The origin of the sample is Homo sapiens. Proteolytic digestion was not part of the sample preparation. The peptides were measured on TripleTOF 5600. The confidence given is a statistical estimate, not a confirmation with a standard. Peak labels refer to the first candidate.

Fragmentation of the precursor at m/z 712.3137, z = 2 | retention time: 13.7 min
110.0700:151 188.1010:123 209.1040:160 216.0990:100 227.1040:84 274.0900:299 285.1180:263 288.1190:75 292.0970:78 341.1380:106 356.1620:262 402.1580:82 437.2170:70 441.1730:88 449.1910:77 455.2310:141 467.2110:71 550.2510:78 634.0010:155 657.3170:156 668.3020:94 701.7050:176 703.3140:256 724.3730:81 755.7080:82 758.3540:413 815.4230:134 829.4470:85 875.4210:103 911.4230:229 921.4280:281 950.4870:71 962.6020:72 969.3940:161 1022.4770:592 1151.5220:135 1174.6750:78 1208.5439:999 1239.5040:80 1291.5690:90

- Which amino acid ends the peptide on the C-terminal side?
  Glutamate, E.

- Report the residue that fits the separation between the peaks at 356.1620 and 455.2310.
  The peaks are 99.0690 apart, matching valine (V) with residue mass 99.0684.

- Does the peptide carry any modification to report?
  No.

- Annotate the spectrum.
  - y2, 285.1180
- y3, 356.1620
- y4, 455.2310
- y6, 657.3170
- y7, 758.3540
- y8, 921.4280
- y9, 1022.4770
- y10, 1151.5220
- y11, 1208.5439
- b2, 216.0990
- b4, 402.1580
- b9, 969.3940
- y4-H2O, 437.2170
- y12-H2O, 1291.5690
- a2, 188.1010
- p-H2O^2+, 703.3140
- internal-AH, 209.1040
- internal-TGE, 288.1190
- imm(H), 110.0700

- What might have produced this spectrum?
  NTGETYTCVVAHE
Conf.: almost certain, 99%
Lower-ranked matches: n/a

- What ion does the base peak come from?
  The m/z 1208.5439 peak is y11, meaning the last 11 residues (GETYTCVVAHE), charge 1+.

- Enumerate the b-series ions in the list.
  b2, b4 and b9.